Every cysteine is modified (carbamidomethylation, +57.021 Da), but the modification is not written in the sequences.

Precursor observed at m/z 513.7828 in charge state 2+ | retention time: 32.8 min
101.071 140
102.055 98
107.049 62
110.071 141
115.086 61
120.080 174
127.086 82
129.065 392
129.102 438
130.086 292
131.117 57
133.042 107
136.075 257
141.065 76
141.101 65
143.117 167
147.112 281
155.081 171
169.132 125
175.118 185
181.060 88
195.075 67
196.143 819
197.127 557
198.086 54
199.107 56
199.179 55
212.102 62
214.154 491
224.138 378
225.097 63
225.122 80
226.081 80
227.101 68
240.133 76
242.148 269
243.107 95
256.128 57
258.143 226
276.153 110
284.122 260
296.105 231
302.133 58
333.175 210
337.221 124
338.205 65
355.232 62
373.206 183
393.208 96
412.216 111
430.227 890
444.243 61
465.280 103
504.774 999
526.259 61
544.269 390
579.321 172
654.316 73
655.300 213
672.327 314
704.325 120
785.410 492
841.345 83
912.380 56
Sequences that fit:
* QIIQNPGEK (confidence 0.99)
Mods: none
Calculated monoisotopic mass: 1025.5506 Da
Precursor error: +0.5 ppm
Bond coverage: 7 of 8
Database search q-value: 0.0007
Protein: Bm6238 (Bm6238, A0A0K0JMB2)
Organism: Brugia malayi
Fragment matches: 504.77 = precursor-H2O++ | 430.23 = y4+ | 785.41 = y7+ | 214.15 = a2+ | 129.10 = y1-H2O+ | 544.27 = y5+ | 224.14 = b2-H2O+ | 672.33 = y6+ | 130.09 = y1-NH3+ | 147.11 = y1+ | 242.15 = b2+ | 284.12 = int PGE | 258.14 = y2-H2O+ | 655.30 = y6-NH3+ | 333.18 = y3+ | 579.32 = b5-H2O+ | 155.08 = int PG | 101.07 = a1+ | 337.22 = b3-H2O+ | 412.22 = y4-H2O+ | 276.15 = y2+ | 465.28 = b4-H2O+ | 102.06 = Imm-E | 393.21 = y7++ | 243.11 = int QN | 127.09 = int PG-CO | 225.12 = b2-NH3+ | 654.32 = y6-H2O+ | 338.21 = b3-NH3+ | 212.10 = int NP | 355.23 = b3+ | 526.26 = y5-H2O+

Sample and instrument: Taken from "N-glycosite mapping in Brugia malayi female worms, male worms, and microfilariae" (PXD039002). In terms of species, the sample is from Brugia malayi. Sample details: material: microfilariae; time: microfilariae; treatment: PNGase F deglycosylation in 18O water; extract: total tryptic peptides (no enrichment). Enzymatic digestion was performed using trypsin. MS2 spectra: HCD, acquired on Q Exactive.